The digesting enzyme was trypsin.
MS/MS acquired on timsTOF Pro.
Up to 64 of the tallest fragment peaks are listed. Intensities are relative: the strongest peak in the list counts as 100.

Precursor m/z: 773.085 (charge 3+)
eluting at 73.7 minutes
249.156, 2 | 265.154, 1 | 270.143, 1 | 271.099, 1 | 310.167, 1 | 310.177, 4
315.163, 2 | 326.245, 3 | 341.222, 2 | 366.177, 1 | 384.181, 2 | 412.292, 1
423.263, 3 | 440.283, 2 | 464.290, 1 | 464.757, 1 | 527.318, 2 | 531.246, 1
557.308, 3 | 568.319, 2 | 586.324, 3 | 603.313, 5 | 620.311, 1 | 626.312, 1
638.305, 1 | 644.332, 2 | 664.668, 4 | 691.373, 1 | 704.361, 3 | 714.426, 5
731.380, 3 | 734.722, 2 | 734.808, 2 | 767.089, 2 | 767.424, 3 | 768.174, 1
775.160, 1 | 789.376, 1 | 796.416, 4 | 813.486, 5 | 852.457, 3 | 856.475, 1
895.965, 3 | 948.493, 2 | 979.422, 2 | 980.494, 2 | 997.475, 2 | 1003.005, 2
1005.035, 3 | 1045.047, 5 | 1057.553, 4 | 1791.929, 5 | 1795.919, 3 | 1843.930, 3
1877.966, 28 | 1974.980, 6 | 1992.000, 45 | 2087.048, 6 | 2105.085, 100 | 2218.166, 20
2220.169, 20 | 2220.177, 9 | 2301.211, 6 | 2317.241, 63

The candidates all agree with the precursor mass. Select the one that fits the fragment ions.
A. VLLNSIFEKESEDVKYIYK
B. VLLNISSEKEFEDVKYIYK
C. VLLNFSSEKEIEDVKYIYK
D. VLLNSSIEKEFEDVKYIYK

Candidate D: VLLNSSIEKEFEDVKYIYK. Matched b and y ions by option: 15 for A, 16 for B, 13 for C and 19 for D.

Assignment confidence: 99%
Labelled peaks:
ion	m/z
y2 +YK	310.18
y3 +I	423.26
y4 +Y	586.32
y5 +K	714.43
y6 +V	813.49
y7²⁺ +D	464.76
y8 +E	1057.55
y11²⁺ +KEF	731.38
y13²⁺ +IE	852.46
y14²⁺ +S	895.97
y15 +S	1877.97
y16 +N	1992.00
y16³⁺	664.67
y17 +L	2105.09
y18 +L	2218.17
b3 +VLL	326.25
b4 +N	440.28
b5 +S	527.32
b8 +SIE	856.48
b10²⁺ +KE	557.31
y16-NH3	1974.98
y17-H2O	2087.05
a4	412.29
precursor-H2O³⁺	767.09
precursor	2317.24
LLN internal	341.22
precursor-H2O³⁺ isotope	767.42